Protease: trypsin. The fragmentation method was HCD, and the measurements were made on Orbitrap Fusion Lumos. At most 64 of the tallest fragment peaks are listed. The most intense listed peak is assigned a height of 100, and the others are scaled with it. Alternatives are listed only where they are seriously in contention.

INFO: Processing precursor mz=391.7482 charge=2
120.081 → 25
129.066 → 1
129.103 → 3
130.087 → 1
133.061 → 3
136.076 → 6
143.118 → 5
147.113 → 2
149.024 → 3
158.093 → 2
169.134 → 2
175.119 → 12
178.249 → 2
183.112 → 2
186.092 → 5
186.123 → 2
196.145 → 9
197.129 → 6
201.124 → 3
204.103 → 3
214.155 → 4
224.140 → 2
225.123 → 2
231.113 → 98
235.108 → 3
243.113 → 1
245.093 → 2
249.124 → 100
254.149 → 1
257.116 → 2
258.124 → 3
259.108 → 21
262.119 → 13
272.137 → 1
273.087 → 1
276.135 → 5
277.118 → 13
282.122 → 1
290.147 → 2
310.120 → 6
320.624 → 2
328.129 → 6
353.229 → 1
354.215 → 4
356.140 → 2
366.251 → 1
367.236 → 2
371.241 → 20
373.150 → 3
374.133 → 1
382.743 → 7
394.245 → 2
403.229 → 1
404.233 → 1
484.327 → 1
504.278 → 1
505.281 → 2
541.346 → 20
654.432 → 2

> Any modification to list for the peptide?
No modifications to list.

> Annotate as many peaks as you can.
175.119	y1
371.241	y3
484.327	y4
541.346	y5
654.432	y6
158.093	y1-NH3
353.229	y3-H2O
354.215	y3-NH3
224.140	b2-H2O
225.123	b2-NH3
394.245	b4-H2O
214.155	a2
382.743	precursor-H2O 2+

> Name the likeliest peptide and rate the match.
QLGIPVR
Confidence in the match: firm, 99%

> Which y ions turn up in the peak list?
y1, y3, y4, y5 and y6.

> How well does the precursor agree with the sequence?
m/z (calc) = 391.7478; error = +1.1 ppm.

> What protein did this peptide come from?
Radical SAM (Moth_1245, Q2RJ30), residues 226 to 232 (not unique: other genes encoding it, 1).

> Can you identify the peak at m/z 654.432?
Ion: y6. m/z: 654.432. Corresponds to the last 6 residues (LGIPVR), charge 1+.